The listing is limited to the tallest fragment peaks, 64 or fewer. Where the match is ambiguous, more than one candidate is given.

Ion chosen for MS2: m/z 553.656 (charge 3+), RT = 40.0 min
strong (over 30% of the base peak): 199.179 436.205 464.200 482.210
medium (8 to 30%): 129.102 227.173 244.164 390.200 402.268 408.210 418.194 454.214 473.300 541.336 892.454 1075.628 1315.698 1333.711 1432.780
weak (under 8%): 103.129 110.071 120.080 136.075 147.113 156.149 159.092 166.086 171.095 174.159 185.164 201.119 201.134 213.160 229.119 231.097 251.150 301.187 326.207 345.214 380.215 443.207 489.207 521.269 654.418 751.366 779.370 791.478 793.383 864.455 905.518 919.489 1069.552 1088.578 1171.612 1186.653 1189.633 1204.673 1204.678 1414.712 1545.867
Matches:
1) LLVEEGLNHLPVTPK (0.99)
Formula: C76H127N19O22
Bonds covered: 12 of 14
Precursor neutral mass: 1657.946 Da
Assignments:
- a2, 199.179
- y2, 244.164
- y1-H2O, 129.102
- y13, 1432.780
- b2, 227.173
- y5, 541.336
- y12, 1333.711
- y10, 1075.628
- y12-H2O, 1315.698
- y11, 1204.673
- y3, 345.214
- y1, 147.113
- y8, 905.518
- y14, 1545.867
- y11-H2O, 1186.653
- y6, 654.418
- y7, 791.478
- Imm-H, 110.071

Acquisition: The protein sample was treated with trypsin for digestion.